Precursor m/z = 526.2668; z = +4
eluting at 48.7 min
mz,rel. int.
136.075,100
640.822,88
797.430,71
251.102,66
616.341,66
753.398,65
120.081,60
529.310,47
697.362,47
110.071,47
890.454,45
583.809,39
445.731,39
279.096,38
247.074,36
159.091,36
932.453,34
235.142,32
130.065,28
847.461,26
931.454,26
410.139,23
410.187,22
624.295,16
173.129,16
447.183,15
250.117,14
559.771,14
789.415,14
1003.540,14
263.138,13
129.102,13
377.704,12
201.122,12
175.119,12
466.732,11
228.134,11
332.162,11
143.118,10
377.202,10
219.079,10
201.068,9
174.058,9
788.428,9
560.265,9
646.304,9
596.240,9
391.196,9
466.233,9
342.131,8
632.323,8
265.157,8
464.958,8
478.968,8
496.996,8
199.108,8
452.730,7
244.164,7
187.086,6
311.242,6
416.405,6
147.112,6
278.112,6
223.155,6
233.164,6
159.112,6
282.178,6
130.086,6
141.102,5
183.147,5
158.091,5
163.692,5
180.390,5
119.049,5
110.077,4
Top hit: MDYVSIINYLHHSPVGTR [0.99]
Formula: C94H144N26O27S
Theoretical neutral mass: 2101.0415 Da
Precursor error: -1.6 ppm
Protein: Protein O-mannose kinase (POMK, Q9H5K3)
Protein positions: 183-200
Residues whose order the peaks leave open: M1-D2, P14-T17
Peaks accounted for:
- imm(H), 110.071
- imm(Y), 136.075
- y1-NH3, 158.091
- internal SI-CO, 173.129
- y1, 175.119
- internal SI, 201.122
- a2, 219.079
- internal IN, 228.134
- internal YV-CO, 235.142
- b2, 247.074
- internal NY-CO, 250.117
- internal DY-CO, 251.102
- internal YV, 263.138
- y5++, 265.157
- internal NY, 278.112
- internal DY, 279.096
- y7++, 377.202
- internal INY, 391.196
- b3, 410.139
- y8++, 445.731
- y5, 529.310
- y10++, 583.809
- b5, 596.240
- y6, 616.341
- y11-NH3++, 632.323
- y11++, 640.822
- y12++, 697.362
- y7, 753.398
- y14-H2O++, 788.428
- y14++, 797.430
- y8, 890.454
- y9, 1003.540

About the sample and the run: This sample is of Homo sapiens origin. The experiment used HCD for fragmentation.